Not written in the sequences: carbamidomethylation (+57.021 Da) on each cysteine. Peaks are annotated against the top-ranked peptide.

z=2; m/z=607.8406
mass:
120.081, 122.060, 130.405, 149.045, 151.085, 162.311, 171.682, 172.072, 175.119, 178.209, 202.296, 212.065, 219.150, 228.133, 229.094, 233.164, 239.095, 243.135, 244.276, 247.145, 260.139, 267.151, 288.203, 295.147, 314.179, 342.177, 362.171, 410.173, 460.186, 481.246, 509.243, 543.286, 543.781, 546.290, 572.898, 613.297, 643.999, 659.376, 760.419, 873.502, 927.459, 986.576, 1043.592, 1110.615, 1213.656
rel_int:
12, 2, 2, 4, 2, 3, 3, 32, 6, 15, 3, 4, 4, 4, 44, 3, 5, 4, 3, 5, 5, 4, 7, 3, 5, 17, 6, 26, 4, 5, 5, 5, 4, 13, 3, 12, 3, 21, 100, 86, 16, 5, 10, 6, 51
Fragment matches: 175.119: y1+, 288.203: y2+, 546.290: y4+, 659.376: y5+, 760.419: y6+, 873.502: y7+, 986.576: y8+, 1043.592: y9+, 172.072: b2+, 229.094: b3+, 342.177: b4+, 212.065: b3-NH3+, 228.133: int GGL, 243.135: int LE
ID: NGGLITLEELR
Estimated confidence: 99%
Error: -0.0 ppm; Bond coverage: 8 of 10; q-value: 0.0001; Stretches of unproven order: N1-G2

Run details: The study's record names Spodoptera frugiperda and Trichoplusia ni. The sample: strain: High Five; material: cells; extract: tryptic peptides, high pH reversed-phase prefractionated; method: MaxQuant Andromeda peak list, HCD FTMS. Digestion: trypsin. Fragment peaks have been charge-reduced to 1+ wherever their charge could be determined.